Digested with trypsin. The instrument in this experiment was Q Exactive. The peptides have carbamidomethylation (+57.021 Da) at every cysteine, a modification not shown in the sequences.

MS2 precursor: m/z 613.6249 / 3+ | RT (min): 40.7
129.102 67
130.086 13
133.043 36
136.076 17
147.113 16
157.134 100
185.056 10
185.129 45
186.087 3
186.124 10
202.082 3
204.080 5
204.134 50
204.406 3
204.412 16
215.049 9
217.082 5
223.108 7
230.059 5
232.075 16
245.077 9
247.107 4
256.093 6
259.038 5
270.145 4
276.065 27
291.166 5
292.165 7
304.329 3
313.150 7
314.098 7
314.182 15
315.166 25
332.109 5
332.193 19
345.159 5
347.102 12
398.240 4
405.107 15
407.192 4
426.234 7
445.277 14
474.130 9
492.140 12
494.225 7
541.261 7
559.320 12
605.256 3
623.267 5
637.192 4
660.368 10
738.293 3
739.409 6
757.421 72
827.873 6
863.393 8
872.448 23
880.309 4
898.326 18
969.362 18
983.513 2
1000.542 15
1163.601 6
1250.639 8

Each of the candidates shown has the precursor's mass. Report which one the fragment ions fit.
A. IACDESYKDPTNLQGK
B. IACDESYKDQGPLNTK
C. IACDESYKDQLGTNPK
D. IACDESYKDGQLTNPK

IACDESYKDPTNLQGK, listed as A. Compare the matched b and y ions: 15 for A, 10 for B, 10 for C and 10 for D.

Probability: 0.99
Assignments:
157.134,a2+
757.421,y7+
129.102,y1-H2O+
204.134,y2+
185.129,b2+
133.043,imm C(cam)
276.065,CD internal
315.166,y3-NH3+
872.448,y8+
332.193,y3+
136.076,imm Y
147.113,y1+
232.075,AC internal
405.107,CDE internal
314.182,y3-H2O+
1000.542,y9+
445.277,y4+
130.086,y1-NH3+
559.320,y5+
347.102,ACD internal
492.140,CDES internal
186.124,y2-H2O+
660.368,y6+
245.077,DE internal
1250.639,y11+
863.393,y15++
426.234,PTNL internal
292.165,YK internal
494.225,SYKD internal
314.098,DES-H2O internal
313.150,PTN internal
1163.601,y10+
739.409,y7-H2O+
827.873,y14++
332.109,DES internal
204.080,AC-CO internal
345.159,b3+
217.082,ES internal
407.192,YKD internal
186.087,QG internal
983.513,y9-NH3+